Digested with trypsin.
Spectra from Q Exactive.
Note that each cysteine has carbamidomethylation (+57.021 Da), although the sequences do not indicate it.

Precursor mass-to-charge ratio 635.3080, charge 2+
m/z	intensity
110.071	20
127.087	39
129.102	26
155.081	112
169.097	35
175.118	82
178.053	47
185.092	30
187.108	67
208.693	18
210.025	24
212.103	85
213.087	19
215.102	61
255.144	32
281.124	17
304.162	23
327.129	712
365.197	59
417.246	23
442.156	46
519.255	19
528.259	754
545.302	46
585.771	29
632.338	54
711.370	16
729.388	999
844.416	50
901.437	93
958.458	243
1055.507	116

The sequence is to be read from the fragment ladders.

Precursor m/z 635.3080, charge 2+, neutral mass 1268.601 Da.

The y ladder begins at 19.018 (water plus a proton) and is read from the C-terminus:
y1 175.118: +156.100 = R
y2 304.162: +129.044 = E
y3 417.246: +113.084 = L/I
y? 545.302: +128.056 = maybe Q, or A + G; order not shown
y? 632.338: +87.036 = S
y? 729.388: +97.050 = P
y? 844.416: +115.028 = D
y? 901.437: +57.021 = G
y? 958.458: +57.021 = G
y? 1055.507: +97.049 = P
Interval from the last y ion to the full peptide (MH+): 214.10 = maybe D + V; order not shown

Together the steps give [gap 214.10]PGGDPS[gap 128.056]LER, with each open stretch written as its mass. Any L could be I.

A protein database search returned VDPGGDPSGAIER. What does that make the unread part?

The gap of 214.10 is VD, calculated 214.095.
The gap of 128.056 is GA, calculated 128.059.
Total: 1268.600 Da calculated, 1268.601 Da from the precursor.

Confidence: confident
Assignments: y7 729.388; y11(2+) 528.259; DPGG internal 327.129; y10 958.458; y11 1055.507; PG internal 155.081; y9 901.437; PGG internal 212.103; y1 175.118; a2 187.108; b2 215.102; y7(2+) 365.197; y6 632.338; y8 844.416; y5 545.302; PG-28 internal 127.087; PS internal 185.092; y12(2+) 585.771; y2 304.162; y3 417.246; DP internal 213.087; y11-18(2+) 519.255; y7-18 711.370